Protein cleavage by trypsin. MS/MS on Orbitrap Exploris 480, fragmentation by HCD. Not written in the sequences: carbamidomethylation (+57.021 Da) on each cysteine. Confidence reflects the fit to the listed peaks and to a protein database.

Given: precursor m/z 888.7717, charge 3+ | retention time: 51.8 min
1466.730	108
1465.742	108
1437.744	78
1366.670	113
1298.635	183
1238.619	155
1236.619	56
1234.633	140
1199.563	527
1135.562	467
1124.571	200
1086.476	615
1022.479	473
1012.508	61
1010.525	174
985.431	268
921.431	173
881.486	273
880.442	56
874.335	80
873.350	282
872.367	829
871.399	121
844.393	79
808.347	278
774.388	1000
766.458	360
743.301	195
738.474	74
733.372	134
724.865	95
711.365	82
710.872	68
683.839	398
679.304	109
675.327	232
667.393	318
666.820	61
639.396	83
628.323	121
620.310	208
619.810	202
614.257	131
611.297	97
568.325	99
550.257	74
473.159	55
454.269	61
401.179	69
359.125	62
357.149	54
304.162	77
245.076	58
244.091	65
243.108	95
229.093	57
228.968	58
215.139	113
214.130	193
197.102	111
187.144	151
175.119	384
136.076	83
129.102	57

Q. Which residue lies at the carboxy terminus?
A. R (arginine).

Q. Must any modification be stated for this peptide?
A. Yes. Mods: oxidation on M21.

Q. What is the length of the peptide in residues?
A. Number of residues: 23.

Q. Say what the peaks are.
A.
y1 +R: 175.119
y2 +E: 304.162
y4 +YM(ox): 614.257
y5 +E: 743.301
y7 +IE: 985.431
y8 +T: 1086.476
y9 +I: 1199.563
y10 +V: 1298.635
b2 +GR: 214.130
b6: 568.325
b7 +V: 667.393
b8 +V: 766.458
b9 +D: 881.486
b10 +E: 1010.525
b11 +N: 1124.571
b12 +N: 1238.619
b12++: 619.810
b13 +Q: 1366.670
b13++: 683.839
b14 +V: 1465.742
b14++: 733.372
y5-CH4SO: 679.304
y6-CH4SO: 808.347
y7-CH4SO: 921.431
y8-CH4SO: 1022.479
y9-CH4SO: 1135.562
y10-CH4SO: 1234.633
b2-NH3: 197.102
b12-NH3++: 611.297
b13-NH3++: 675.327
b14-NH3++: 724.865
a7: 639.396
a14: 1437.744
internal-IT-CO: 187.144
internal-IT: 215.139
internal-NN: 229.093
internal-NQ: 243.108
internal-EN: 244.091
internal-DE: 245.076
internal-NNQ: 357.149
internal-PGSLV: 454.269
internal-DENN: 473.159
imm Y: 136.076
b12++ M+1: 620.310

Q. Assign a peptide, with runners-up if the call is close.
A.
#1 GRPGSLVVDENNQVITIEEYM(ox)ER [confident, 99%]

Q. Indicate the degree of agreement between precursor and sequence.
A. The calculated m/z comes out at 888.7693, for an error of +2.7 ppm.